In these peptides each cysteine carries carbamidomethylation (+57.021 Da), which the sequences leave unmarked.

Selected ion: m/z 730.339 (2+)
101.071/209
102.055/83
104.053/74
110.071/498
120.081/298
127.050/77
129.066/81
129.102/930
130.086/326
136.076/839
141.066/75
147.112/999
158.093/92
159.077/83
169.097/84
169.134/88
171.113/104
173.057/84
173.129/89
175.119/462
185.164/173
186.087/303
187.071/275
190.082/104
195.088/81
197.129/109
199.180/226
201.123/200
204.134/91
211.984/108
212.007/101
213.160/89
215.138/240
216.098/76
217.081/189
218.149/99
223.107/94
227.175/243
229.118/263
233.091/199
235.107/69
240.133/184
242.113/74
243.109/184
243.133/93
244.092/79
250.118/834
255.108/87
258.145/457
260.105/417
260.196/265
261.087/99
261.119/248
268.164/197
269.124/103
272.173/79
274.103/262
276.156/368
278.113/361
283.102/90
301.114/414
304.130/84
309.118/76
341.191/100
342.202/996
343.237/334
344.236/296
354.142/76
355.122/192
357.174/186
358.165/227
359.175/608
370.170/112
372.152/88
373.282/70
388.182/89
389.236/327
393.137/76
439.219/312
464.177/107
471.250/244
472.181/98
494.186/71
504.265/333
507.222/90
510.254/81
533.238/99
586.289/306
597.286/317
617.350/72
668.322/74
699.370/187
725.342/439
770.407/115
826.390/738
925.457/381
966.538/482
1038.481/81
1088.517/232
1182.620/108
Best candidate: ADGQYVTGASAYEK, probability 99%
PTMs: none; Elemental formula: C63H94N16O24; Intensity explained: 36%; Bond coverage: 12 of 13; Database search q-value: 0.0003; Residues whose order the peaks leave open: A1-D2
Annotation: {"101.071": "Imm-Q", "102.055": "Imm-E", "129.102": "y1-H2O", "130.086": "y1-NH3", "136.076": "Imm-Y", "147.112": "y1", "159.077": "a2", "187.071": "b2", "216.098": "a3", "244.092": "b3", "258.145": "y2-H2O", "276.156": "y2", "301.114": "int DGQ", "354.142": "b4-H2O", "355.122": "b4-NH3", "372.152": "b4", "439.219": "y3", "464.177": "int DGQY", "510.254": "y4", "597.286": "y5", "668.322": "y6", "725.342": "y7", "826.390": "y8", "925.457": "y9", "1088.517": "y10"}

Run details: Recorded for this sample: organism: human gut metagenome; material: feces. The protease here was trypsin. Data were collected on Q Exactive HF.